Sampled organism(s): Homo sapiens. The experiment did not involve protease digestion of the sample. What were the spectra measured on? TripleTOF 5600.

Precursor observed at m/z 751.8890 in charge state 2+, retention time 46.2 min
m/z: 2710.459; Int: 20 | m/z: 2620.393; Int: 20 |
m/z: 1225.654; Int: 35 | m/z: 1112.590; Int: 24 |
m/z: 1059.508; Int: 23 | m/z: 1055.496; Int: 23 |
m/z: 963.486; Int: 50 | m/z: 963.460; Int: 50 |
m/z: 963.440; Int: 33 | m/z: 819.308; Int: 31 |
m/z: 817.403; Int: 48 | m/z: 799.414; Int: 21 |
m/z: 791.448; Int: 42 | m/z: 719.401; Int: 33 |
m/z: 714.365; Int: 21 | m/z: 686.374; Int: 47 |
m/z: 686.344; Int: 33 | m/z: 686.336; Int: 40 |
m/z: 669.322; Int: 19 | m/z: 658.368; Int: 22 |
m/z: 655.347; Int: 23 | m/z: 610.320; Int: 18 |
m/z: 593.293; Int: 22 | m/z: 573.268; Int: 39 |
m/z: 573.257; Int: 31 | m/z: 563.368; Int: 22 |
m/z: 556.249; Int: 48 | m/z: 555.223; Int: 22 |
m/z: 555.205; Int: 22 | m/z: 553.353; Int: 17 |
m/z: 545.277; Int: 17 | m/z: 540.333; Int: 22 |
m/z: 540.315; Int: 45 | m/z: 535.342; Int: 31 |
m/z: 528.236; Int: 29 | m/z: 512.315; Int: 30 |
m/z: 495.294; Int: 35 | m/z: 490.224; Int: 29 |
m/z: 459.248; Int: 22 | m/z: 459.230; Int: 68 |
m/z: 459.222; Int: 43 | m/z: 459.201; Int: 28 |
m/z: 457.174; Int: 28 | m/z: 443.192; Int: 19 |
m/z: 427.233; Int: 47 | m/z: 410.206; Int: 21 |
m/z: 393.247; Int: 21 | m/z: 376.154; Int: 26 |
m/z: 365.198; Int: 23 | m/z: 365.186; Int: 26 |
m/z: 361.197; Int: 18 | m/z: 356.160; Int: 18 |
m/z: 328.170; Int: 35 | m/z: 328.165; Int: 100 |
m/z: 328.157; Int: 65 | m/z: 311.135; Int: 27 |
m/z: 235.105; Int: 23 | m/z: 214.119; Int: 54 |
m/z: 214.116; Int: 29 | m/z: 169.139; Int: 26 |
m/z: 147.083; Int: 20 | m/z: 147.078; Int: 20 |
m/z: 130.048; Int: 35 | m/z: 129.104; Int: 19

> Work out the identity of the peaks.
147.078,y1 +Q
963.460,y8
214.119,b2 +VN
328.165,b3 +N
427.233,b4 +V
540.315,b5 +L
1112.590,b10
1225.654,b11 +L
130.048,y1-NH3
1059.508,y9-NH3
311.135,b3-NH3
410.206,b4-NH3
719.401,b7-NH3
573.268,int PVFDN

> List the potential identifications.
VNNVLPVFDNLMQ
Probability correct: 0.99

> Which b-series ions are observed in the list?
b2, b3, b4, b5, b10 and b11.

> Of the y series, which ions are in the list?
y1 and y8.

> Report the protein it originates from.
Cathepsin D (CTSD, P07339), residues 208 to 220.

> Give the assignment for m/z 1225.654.
The ion at m/z 1225.654 is b11, corresponding to the first 11 residues (VNNVLPVFDNL), charge 1+.